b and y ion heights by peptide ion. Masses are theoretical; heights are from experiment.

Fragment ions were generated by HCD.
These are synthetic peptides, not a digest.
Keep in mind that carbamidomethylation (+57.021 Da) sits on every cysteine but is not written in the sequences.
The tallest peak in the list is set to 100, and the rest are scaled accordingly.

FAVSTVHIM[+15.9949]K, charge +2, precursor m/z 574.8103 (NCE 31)
147.113,"34.2" [y1]
219.113,"100.0" [b2]
294.148,"12.3" [y2]
318.181,"14.4" [b3]
407.232,"15.7" [y3]
416.223,"18.9" [y7++]
465.758,"38.2" [y8++]
501.276,"17.3" [y9++]
544.291,"28.1" [y4]
643.360,"12.1" [y5]
744.407,"13.9" [y6]
831.439,"74.3" [y7]
930.508,"47.5" [y8]
1001.545,"9.9" [y9]
1002.508,"11.1" [b9]

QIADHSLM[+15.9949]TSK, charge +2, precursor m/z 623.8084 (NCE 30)
147.113,"52.3" [y1]
234.145,"35.1" [y2]
242.150,"21.8" [b2]
335.193,"16.5" [y3]
410.205,"40.4" [y7++]
428.214,"5.5" [b4]
467.719,"8.8" [y8++]
482.228,"17.8" [y4]
503.237,"39.8" [y9++]
559.779,"10.0" [y10++]
595.312,"7.5" [y5]
682.344,"33.9" [y6]
819.403,"47.2" [y7]
934.430,"34.4" [y8]
1005.467,"100.0" [y9]

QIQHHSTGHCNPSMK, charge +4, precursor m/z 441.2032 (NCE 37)
147.113,"67.8" [y1]
231.623,"8.1" [y4++]
242.150,"4.0" [b2]
278.153,"40.0" [y2]
342.834,"12.7" [b9+++]
365.185,"38.9" [y3]
366.183,"6.2" [b6++]
419.182,"13.6" [y11+++]
437.189,"8.0" [y7++]
445.217,"4.1" [b8++]
462.238,"100.0" [y4]
465.700,"7.0" [y8++]
513.747,"5.2" [b9++]
576.281,"12.9" [y5]
628.269,"17.2" [y11++]
736.312,"24.1" [y6]
1118.472,"5.1" [y10]